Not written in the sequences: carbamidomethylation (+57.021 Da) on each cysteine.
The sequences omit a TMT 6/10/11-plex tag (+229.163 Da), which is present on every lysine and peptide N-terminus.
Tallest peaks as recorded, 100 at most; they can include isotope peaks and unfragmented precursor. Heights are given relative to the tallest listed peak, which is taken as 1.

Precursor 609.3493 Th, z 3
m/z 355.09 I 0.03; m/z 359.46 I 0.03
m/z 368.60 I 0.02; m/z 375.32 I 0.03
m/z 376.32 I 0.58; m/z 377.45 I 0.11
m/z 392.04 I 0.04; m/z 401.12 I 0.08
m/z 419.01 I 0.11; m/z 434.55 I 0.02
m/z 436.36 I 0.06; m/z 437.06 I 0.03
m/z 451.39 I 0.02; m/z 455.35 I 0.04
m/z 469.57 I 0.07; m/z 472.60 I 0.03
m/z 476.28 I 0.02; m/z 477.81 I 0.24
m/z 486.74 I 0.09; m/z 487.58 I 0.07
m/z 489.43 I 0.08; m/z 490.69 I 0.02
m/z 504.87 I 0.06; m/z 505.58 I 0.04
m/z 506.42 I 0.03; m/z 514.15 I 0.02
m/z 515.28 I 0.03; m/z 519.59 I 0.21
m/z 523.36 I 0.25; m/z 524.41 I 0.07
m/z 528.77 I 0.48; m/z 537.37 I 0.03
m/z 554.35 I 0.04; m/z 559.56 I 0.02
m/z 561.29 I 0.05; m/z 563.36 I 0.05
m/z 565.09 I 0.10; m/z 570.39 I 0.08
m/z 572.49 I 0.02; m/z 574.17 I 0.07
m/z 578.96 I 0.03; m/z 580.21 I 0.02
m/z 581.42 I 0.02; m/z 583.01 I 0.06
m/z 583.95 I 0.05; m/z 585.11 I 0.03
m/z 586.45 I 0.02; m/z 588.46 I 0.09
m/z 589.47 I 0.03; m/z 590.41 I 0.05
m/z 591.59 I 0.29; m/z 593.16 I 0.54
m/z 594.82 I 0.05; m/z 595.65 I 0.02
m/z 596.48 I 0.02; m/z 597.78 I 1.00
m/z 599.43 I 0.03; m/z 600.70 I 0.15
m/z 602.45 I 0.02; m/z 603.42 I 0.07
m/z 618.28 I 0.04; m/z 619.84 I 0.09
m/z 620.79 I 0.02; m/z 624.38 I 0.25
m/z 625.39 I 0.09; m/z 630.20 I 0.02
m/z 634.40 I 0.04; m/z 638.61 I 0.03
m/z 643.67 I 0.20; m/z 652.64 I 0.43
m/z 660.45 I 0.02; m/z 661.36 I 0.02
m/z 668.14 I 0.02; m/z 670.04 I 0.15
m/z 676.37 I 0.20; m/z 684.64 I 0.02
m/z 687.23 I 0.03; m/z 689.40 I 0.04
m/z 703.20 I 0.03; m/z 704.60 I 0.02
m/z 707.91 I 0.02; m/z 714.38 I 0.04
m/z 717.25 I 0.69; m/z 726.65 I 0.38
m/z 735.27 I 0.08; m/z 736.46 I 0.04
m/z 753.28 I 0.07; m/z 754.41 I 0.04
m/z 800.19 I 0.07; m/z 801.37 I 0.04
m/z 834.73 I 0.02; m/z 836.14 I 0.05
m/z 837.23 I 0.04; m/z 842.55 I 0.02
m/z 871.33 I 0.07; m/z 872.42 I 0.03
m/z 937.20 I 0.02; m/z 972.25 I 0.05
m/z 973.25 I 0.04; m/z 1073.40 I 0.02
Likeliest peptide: LQESLATTETFK
Confidence: confident, 99%
Next best: -
PTMs: only the fixed ones
Elemental formula: C76[13C]8H138N16[15N]2O26
Monoisotopic mass: 1825.0239 Da
Precursor mass error: +1.2 ppm
Intensity explained: 36%
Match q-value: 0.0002
Protein: Long-chain fatty acid transport protein 3 (SLC27A3, Q5K4L6)
Residues: 624-635
Taxon: Homo sapiens
Precursor neutral mass: 1825.026 Da
Residues whose order the peaks leave open: L1-S4, L5-T7, T8-E9
Interpreted peaks:
ion	m/z
y1	376.32
y1 M+1	377.45
b7-H2O^2	477.81
b7^2	486.74
y2	523.36
y2 M+1	524.41
y8^2	570.39
b9-H2O^2	593.16
y3	624.38
y3 M+1	625.39
b10^2	652.64
b11-H2O^2	717.25

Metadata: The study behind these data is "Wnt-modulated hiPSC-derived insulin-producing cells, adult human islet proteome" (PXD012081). This one is from Homo sapiens. Conditions of this sample: run type: fraction series; material: hiPSC-derived pancreatic endocrine cells and adult pancreatic islets (mixed in TMT pool); extract: basic pH reversed-phase peptide fraction. Digest: trypsin. MS2 spectra: CID, acquired on Orbitrap Fusion. Fragment tolerance: 0.5 m/z.